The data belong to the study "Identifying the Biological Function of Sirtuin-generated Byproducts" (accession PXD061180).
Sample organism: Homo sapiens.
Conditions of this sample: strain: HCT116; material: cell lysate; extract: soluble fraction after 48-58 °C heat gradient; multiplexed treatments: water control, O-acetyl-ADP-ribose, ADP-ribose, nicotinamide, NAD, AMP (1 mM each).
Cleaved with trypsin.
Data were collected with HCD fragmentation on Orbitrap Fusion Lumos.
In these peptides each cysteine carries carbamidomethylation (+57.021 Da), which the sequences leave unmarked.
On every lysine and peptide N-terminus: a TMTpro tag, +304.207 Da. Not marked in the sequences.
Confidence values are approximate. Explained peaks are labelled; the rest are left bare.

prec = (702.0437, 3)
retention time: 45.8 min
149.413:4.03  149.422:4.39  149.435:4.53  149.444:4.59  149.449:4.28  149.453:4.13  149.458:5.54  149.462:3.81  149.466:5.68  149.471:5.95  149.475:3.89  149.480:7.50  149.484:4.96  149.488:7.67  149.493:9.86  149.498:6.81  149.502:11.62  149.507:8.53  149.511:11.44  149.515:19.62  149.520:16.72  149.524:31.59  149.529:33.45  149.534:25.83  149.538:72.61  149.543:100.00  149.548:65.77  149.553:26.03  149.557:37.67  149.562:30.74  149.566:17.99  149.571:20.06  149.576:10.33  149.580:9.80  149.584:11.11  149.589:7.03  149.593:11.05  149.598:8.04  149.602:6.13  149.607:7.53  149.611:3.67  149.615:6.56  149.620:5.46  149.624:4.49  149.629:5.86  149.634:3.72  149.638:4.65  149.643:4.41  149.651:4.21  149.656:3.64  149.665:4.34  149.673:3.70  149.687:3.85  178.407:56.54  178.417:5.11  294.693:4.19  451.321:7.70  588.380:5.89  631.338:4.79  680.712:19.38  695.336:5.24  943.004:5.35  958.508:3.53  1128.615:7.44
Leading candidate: no peptide assigned